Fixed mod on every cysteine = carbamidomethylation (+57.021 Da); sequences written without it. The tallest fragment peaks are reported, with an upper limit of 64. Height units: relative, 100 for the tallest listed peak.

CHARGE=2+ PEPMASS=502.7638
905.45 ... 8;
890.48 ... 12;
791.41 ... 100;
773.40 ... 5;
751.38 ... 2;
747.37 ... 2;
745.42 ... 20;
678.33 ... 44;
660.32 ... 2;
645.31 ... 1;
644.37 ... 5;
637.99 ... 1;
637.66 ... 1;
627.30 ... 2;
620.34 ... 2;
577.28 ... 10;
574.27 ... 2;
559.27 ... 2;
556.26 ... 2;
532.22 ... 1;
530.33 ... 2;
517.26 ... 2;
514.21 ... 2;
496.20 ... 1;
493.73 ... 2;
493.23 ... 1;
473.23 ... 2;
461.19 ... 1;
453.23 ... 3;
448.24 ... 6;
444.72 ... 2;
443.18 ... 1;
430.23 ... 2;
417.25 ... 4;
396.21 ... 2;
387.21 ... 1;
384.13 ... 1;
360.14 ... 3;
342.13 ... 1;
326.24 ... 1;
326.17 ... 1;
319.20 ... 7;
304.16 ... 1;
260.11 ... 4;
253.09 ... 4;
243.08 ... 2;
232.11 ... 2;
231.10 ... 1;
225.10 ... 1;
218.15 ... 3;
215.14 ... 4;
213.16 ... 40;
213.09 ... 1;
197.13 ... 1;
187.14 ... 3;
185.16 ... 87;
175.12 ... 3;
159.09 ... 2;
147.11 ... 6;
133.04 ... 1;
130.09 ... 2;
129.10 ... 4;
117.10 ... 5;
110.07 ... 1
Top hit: VCTNIIER, probability 90%
Modified residues: only the fixed ones | Formula: C41H73N13O14S | Calculated monoisotopic mass: 1003.5121 Da | Share of listed intensity explained: 12% | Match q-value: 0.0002 | Taxon: Mus musculus | Precursor neutral mass: 1003.513 Da
Annotated peaks: y6 at 745.42 | y7 at 905.45 | y5 at 644.37 | b2 at 260.11 | y3 at 417.25 | y1 at 175.12 | y7^2 at 453.23 | a2 at 232.11 | y4 at 530.33 | y2 at 304.16 | C(cam) immonium at 133.04
Probable second peptide in the scan: LVITEETAK (2+), giving y1 at 147.11 | b2 at 213.16 | y2 at 218.15 | y3 at 319.20 | b3 at 326.24 | y4 at 448.24 | y5 at 577.28 | y6 at 678.33 | y7 at 791.41 | y8 at 890.48

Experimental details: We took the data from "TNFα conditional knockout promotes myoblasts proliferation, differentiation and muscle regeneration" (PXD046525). Origin (species): Mus musculus. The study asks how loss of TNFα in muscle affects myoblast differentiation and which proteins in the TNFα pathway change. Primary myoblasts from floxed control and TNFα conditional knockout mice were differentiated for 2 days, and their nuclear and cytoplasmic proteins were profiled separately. Recorded for this sample: material: primary myoblasts; genotype: floxed control (Tnf flox); time: 2 days differentiation; extract: nuclear protein fraction. Peptides were generated by digestion with trypsin. Acquired on Orbitrap Exploris 480 with HCD.